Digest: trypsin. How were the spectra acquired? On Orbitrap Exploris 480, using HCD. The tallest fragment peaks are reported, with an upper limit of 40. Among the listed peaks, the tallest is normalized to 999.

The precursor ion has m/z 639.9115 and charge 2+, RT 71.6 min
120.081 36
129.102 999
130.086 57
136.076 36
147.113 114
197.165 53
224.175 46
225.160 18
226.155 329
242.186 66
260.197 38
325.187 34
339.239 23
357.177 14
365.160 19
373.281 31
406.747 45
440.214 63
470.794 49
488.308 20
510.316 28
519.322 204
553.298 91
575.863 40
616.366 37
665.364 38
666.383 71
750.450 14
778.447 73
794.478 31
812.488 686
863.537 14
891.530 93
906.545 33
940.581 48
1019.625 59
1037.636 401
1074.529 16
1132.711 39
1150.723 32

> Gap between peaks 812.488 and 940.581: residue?
The spacing of 128.093 matches lysine (K), whose residue mass is 128.095.

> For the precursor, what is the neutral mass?
Applying (m/z − 1.00728) × 2 yields 1277.808 Da.

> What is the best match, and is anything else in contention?
KLPKPVQDLIK (high, 99%)

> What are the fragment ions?
- 129.102: y1-H2O
- 130.086: y1-NH3
- 147.113: y1
- 224.175: b2-H2O
- 225.160: b2-NH3
- 226.155: internal PK
- 242.186: b2
- 260.197: y2
- 325.187: internal PVQ
- 339.239: b3
- 357.177: internal QDL
- 373.281: y3
- 406.747: y7++
- 440.214: internal PVQD
- 470.794: y8++
- 488.308: y4
- 510.316: b9++
- 519.322: y9++
- 553.298: internal PVQDL
- 575.863: y10++
- 616.366: y5
- 665.364: internal PKPVQD
- 666.383: internal PVQDLI
- 794.478: y7-H2O
- 812.488: y7
- 906.545: b8
- 940.581: y8
- 1019.625: b9
- 1037.636: y9
- 1132.711: b10
- 1150.723: y10

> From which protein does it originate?
Poly [ADP-ribose] polymerase 1 (PARP1, P09874), residues 664 to 674.

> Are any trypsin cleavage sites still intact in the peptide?
Missed cleavages: 1; C-terminal to K1.

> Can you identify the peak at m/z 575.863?
At m/z 575.863: y10++, corresponding to the last 10 residues (LPKPVQDLIK), charge 2+.

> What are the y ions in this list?
y1, y2, y3, y4, y5, y7, y8, y9 and y10.